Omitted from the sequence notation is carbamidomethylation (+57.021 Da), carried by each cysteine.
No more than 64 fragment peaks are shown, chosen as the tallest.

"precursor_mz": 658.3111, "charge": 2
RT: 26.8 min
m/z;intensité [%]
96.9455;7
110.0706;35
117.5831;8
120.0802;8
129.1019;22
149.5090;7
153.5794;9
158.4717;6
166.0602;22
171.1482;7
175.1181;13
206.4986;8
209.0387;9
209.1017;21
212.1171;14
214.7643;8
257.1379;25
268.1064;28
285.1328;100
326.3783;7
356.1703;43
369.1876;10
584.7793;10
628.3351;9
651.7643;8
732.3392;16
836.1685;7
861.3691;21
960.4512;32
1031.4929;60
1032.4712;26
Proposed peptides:
  FHAVETNMPNR	0.99
Elemental formula: C56H86N18O17S
Error: -4.8 ppm
Intensity explained: 62%
Bonds covered: 5 of 10
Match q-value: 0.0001
Species: Nitrospira moscoviensis
Neutral mass: 1314.608 Da
Order taken from the database: V4-E5, T6-N10
Ion assignments:
- y1 +R, 175.1181
- y6, 732.3392
- y8 +VE, 960.4512
- y9 +A, 1031.4929
- y10(2+) +H, 584.7793
- b2 +FH, 285.1328
- b3 +A, 356.1703
- y3-NH3, 369.1876
- a2, 257.1379
- internal-HA, 209.1017
- H immonium, 110.0706
- F immonium, 120.0802

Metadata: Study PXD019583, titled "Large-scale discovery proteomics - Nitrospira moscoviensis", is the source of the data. Sample source (organism): Nitrospira moscoviensis. Experimental condition: run type: fraction series; strain: M-1; genome: NZ_CP011801.1; material: cells; medium: NOB mineral salts medium with nitrite; setting: membrane bioreactor, steady state; extract: soluble protein fraction, high pH reversed-phase fractionated; fraction: high pH fraction 4. Enzyme used for proteolysis: trypsin. The data come from Q Exactive.